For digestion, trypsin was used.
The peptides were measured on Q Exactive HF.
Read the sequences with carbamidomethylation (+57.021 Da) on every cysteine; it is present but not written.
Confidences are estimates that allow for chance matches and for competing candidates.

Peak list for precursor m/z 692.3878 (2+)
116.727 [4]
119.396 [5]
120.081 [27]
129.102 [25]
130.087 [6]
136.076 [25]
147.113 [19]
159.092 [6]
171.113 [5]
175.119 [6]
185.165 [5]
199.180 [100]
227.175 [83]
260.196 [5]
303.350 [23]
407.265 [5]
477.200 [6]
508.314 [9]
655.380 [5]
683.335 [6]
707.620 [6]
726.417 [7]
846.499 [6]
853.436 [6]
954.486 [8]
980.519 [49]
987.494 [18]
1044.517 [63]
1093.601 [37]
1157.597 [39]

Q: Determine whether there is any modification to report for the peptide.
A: Yes. Modification(s): oxidation on M7.

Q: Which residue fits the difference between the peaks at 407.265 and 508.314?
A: The residue mass of threonine (T) is 101.048, which matches the gap of 101.049.

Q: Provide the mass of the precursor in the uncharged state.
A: Applying (m/z − 1.00728) × 2 yields 1382.761 Da.

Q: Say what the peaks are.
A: y1 = 147.11; y2 = 260.20; y3 = 407.27; y4 = 508.31; y5 = 655.38; y6 = 726.42; y9 = 987.49; y10 = 1044.52; y11 = 1157.60; b2 = 227.18; y1-H2O = 129.10; y1-NH3 = 130.09; y10-CH4SO = 980.52; y11-CH4SO = 1093.60; a2 = 199.18; internal IG = 171.11; Imm-F = 120.08

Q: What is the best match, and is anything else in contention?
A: IIIGGGM[+15.9949]AFTFLK
Posterior probability: 99%

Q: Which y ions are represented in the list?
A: y1, y2, y3, y4, y5, y6, y9, y10 and y11.

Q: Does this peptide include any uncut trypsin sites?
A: None were missed.

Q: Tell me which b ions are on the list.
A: b2.

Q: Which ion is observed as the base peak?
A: That peak, m/z 199.180, is a2: the first 2 residues (II), charge 1+, minus CO.